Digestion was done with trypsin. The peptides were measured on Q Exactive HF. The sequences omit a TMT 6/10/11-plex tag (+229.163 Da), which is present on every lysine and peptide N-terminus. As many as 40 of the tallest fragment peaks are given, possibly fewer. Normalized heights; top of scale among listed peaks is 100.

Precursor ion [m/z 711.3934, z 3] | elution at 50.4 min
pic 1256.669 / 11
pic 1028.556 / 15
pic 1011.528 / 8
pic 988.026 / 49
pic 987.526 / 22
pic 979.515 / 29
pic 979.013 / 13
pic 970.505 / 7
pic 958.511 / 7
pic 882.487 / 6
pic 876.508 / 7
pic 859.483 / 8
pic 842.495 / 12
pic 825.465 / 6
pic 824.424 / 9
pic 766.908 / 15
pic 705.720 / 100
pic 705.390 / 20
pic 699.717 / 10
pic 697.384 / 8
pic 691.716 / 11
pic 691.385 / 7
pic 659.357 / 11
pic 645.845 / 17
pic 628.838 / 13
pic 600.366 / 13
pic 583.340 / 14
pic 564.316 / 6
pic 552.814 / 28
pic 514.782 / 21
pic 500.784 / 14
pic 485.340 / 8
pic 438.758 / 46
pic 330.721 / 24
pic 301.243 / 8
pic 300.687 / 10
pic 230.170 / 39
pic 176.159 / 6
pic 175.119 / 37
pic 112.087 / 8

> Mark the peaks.
112.087 [R-NH3 immonium] | 175.119 [y1+] | 230.170 [cleaved tag] | 300.687 [b3++] | 301.243 [a1+] | 330.721 [y3++] | 438.758 [y5++] | 485.340 [b2+] | 514.782 [b7++] | 552.814 [y7++] | 564.316 [b8++] | 583.340 [b3-NH3+] | 600.366 [b3+] | 628.838 [b9++] | 645.845 [y9++] | 705.390 [parent-H2O+++] | 705.720 [parent-NH3+++] | 766.908 [y11++] | 824.424 [y12++] | 825.465 [b5-NH3+] | 842.495 [b5+] | 859.483 [y5-NH3+] | 876.508 [y5+] | 882.487 [b6-NH3+] | 1011.528 [b7-NH3+] | 1028.556 [b7+] | 1256.669 [b9+]

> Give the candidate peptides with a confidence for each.
VRDLEGEVESEQKR
Posterior probability: 99%

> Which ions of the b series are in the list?
b2, b3, b5, b7, b8 and b9.

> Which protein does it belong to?
Myosin-1 (MYH1, Q8MJV0), residues 1822 to 1835 (other genes whose proteins hold it: 1).

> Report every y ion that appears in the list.
y1, y3, y5, y7, y9, y11 and y12.

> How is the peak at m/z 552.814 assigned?
That's y7++ at m/z 552.814, in other words the last 7 residues (VESEQKR), charge 2+.